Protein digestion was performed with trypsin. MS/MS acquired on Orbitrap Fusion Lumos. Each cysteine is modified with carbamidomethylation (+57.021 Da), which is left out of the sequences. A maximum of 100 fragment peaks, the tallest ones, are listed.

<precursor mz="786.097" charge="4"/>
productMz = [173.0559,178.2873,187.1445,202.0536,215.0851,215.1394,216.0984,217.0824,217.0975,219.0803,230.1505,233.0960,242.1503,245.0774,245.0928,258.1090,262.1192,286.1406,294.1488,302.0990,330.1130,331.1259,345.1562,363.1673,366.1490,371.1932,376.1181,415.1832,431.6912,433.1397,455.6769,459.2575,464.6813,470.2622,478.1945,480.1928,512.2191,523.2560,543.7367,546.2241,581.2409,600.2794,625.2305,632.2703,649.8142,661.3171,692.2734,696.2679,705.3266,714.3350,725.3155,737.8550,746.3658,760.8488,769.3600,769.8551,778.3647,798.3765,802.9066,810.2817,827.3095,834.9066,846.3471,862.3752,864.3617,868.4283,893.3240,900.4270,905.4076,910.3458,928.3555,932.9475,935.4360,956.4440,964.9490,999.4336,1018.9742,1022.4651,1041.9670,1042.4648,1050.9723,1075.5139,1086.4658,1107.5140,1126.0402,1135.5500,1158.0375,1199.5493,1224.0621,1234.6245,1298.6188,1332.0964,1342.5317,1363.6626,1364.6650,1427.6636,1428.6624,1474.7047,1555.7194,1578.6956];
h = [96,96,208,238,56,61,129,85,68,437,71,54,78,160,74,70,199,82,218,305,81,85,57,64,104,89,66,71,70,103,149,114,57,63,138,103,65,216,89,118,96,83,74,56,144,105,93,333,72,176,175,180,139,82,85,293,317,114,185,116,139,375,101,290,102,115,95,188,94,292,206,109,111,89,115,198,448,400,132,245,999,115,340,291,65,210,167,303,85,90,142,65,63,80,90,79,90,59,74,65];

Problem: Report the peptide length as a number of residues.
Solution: Its length is 27 residues.

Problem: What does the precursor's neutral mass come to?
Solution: 3140.359 Da; that is (m/z − 1.00728) times 4.

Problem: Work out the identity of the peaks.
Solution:
y2 +M[+15.9949]K: 294.1488
y4 +TQ: 523.2560
y6 +SD: 725.3155
y7 +H: 862.3752
y7++: 431.6912
y8 +H: 999.4336
y9 +S: 1086.4658
y9++: 543.7367
y10 +L: 1199.5493
y10++: 600.2794
y11 +V: 1298.6188
y11++: 649.8142
y12 +E: 1427.6636
y12++: 714.3350
y13 +Q: 1555.7194
y13++: 778.3647
y14++ +L: 834.9066
y15++ +M: 900.4270
y16++ +E: 964.9490
y17++ +D: 1022.4651
y18++ +G: 1050.9723
y19++ +I: 1107.5140
y20++ +T: 1158.0375
b2 +AM[+15.9949]: 219.0803
b3 +F: 366.1490
b4 +N: 480.1928
b5 +T: 581.2409
b6 +D: 696.2679
b7 +M: 827.3095
b8 +T: 928.3555
b12: 1342.5317
y2-CH4SO: 230.1505
y4-CH4SO: 459.2575
y6-CH4SO: 661.3171
y7-CH4SO: 798.3765
y8-CH4SO: 935.4360
y10-CH4SO: 1135.5500
y11-CH4SO: 1234.6245
y12-CH4SO: 1363.6626
y12-H2O++: 705.3266
y13-CH4SO++: 746.3658
y13-H2O++: 769.3600
y13-NH3++: 769.8551
y14-CH4SO++: 802.9066
y15-CH4SO++: 868.4283
y16-CH4SO++: 932.9475
y16-NH3++: 956.4440
y18-CH4SO++: 1018.9742
y18-H2O++: 1041.9670
y18-NH3++: 1042.4648
y19-CH4SO++: 1075.5139
y20-CH4SO++: 1126.0402
b6-CH4SO: 632.2703
b7-NH3: 810.2817
b8-CH4SO: 864.3617
b8-H2O: 910.3458
GD internal: 173.0559
TI-CO internal: 187.1445
MT-H2O internal: 215.0851
TI internal: 215.1394
NT internal: 216.0984
TD internal: 217.0824
MT internal: 233.0960
LQ internal: 242.1503
DE internal: 245.0774
QE internal: 258.1090
FN internal: 262.1192
IGD internal: 286.1406
GDE internal: 302.0990
NTD internal: 331.1259
FNT-H2O internal: 345.1562
FNT internal: 363.1673
LQE internal: 371.1932
DEM internal: 376.1181
IGDE internal: 415.1832
GDEM internal: 433.1397
LQEV internal: 470.2622
FNTD internal: 478.1945
y12-CH4SO isotope: 1364.6650
y12 isotope: 1428.6624

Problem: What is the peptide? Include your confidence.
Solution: AM[+15.9949]FNTDMTIGDEMLQEVLSHHSDTQM[+15.9949]K
Posterior probability: 0.99
Runners-up: n/a

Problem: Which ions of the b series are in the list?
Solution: b2, b3, b4, b5, b6, b7, b8 and b12.

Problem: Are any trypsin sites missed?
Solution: The peptide contains none.